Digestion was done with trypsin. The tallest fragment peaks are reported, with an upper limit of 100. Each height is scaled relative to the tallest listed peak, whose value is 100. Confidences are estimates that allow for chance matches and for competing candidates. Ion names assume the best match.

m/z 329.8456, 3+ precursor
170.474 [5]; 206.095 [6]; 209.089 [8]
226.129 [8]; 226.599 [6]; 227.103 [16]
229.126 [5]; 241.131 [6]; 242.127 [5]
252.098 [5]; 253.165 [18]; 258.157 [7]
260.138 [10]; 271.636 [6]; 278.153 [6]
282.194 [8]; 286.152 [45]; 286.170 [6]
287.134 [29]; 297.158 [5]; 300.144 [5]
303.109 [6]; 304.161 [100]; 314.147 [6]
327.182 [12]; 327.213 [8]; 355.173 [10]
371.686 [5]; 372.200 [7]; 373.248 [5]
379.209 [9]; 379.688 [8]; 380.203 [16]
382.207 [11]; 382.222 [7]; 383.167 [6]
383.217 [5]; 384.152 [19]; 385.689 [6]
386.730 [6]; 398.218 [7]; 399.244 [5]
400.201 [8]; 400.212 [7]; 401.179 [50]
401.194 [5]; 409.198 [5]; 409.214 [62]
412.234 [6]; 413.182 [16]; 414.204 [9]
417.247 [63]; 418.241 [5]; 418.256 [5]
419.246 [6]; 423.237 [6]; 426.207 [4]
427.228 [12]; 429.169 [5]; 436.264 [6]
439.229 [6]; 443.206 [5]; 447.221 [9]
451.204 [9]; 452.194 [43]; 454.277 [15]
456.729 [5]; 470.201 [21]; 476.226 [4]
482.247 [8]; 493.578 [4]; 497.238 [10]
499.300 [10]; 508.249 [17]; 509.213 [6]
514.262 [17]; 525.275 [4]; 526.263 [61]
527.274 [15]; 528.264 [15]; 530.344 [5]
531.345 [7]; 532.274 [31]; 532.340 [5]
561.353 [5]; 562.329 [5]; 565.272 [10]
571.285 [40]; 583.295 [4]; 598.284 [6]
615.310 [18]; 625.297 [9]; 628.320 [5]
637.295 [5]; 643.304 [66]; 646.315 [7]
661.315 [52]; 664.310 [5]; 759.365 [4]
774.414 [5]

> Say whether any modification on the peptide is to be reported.
Yes. Modification entry: carbamidomethylation on the N-terminus.

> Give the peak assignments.
304.161 [y2]; 417.247 [y3]; 532.274 [y4]; 661.315 [y5]; 409.214 [y6^2]; 327.213 [b2]; 571.285 [b4]; 286.152 [y2-H2O]; 287.134 [y2-NH3]; 514.262 [y4-H2O]; 643.304 [y5-H2O]; 400.201 [y6-H2O^2]; 439.229 [b3-NH3]; 383.167 [int. RED-H2O]; 401.179 [int. RED]

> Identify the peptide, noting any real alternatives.
[Carbamidomethyl]-LREDLER
Certainty: 0.90

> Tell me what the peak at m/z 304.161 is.
At m/z 304.161 the ion is y2, which denotes the last 2 residues (ER), charge 1+.